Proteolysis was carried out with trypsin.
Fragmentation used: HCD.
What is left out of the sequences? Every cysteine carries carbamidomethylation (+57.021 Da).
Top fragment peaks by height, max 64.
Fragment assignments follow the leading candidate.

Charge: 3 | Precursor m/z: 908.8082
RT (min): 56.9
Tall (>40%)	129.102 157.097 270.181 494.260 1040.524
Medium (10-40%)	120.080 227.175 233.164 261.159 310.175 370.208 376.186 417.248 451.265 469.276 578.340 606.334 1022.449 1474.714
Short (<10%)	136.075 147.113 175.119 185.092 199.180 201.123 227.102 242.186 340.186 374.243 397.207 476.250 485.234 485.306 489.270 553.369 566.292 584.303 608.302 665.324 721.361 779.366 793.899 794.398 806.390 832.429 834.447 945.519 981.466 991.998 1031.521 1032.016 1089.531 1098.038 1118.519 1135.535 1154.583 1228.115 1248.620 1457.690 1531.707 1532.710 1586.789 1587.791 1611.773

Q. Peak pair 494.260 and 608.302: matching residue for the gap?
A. Between the peaks lies a gap of 114.042, matching asparagine (N), for which the residue mass is 114.043.

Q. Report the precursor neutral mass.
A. Subtract 1.00728 from the m/z and multiply the result by 3: 2723.403 Da.

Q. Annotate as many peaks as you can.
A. {"270.18": "b_2", "129.10": "a_1", "157.10": "b_1", "494.26": "y_4", "1040.52": "y_19++", "1474.71": "y_13", "233.16": "int(LF-CO)", "417.25": "b_3", "606.33": "int(PSGKVH)", "261.16": "int(LF)", "120.08": "imm(F)", "370.21": "int(PSGK)", "376.19": "int(FLD)", "1022.45": "y_9", "469.28": "int(PSGKV)", "310.18": "y_2", "227.18": "int(II)", "1098.04": "y_20++", "1135.54": "y_10", "227.10": "int(PE)", "1611.77": "y_14", "779.37": "y_7", "489.27": "int(LFLD)", "199.18": "int(II-CO)", "1032.02": "y_19-NH3++", "340.19": "int(PEI)", "1228.12": "y_22++", "665.32": "y_6", "374.24": "int(LFL)", "1154.58": "y_21++", "242.19": "a_2", "136.08": "imm(Y)", "185.09": "int(PS)", "1248.62": "y_11", "147.11": "y_1", "1457.69": "y_13-NH3", "397.21": "y_3", "992.00": "y_18++", "476.25": "y_4-H2O", "608.30": "y_5", "1089.53": "y_20-NH3++", "1031.52": "y_19-H2O++", "1118.52": "y_10-NH3", "806.39": "y_14++"}

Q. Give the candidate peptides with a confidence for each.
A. [Carbamyl]-ILFLDPSGKVHPEIINENGNPSYK
Match confidence: confident

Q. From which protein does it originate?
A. Thioredoxin domain-containing protein 12 (TXNDC12, O95881), residues 115 to 138.

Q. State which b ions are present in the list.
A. b1, b2 and b3.